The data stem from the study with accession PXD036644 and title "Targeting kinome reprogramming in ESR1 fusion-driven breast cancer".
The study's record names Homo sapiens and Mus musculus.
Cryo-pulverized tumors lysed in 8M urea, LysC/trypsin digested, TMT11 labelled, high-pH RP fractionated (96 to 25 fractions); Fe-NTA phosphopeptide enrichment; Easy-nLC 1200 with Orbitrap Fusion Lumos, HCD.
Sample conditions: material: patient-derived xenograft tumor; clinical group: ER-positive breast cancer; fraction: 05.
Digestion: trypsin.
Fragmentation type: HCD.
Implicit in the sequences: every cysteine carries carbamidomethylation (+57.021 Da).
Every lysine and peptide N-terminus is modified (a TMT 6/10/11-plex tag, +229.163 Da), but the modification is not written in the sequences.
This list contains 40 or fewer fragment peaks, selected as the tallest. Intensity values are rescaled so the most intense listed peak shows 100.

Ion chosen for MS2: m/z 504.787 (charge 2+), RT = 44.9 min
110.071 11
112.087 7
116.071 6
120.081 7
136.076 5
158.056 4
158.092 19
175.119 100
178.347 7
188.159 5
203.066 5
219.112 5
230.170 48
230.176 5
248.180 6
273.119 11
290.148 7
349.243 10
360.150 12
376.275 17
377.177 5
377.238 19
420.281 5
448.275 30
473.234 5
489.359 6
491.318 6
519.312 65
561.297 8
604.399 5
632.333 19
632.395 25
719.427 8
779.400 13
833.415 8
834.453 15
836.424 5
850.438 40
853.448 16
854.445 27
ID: FAALSDR, 99%
PTMs: only the fixed ones
Elemental formula: C42[13C]4H74N11[15N]O13
Cleavages seen: 6 of 6
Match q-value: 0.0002
Measured neutral mass: 1007.559 Da
Interpreted peaks:
112.087	imm(R-NH3)
120.081	imm(F)
158.092	y1-NH3
175.119	y1
203.066	SD internal
230.170	intact tag
273.119	y2-NH3
290.148	y2
349.243	a1
360.150	y3-NH3
377.177	y3
377.238	b1
420.281	a2
448.275	b2
473.234	y4-NH3
491.318	a3
519.312	b3
561.297	y5
604.399	a4
632.333	y6
632.395	b4
719.427	b5
834.453	b6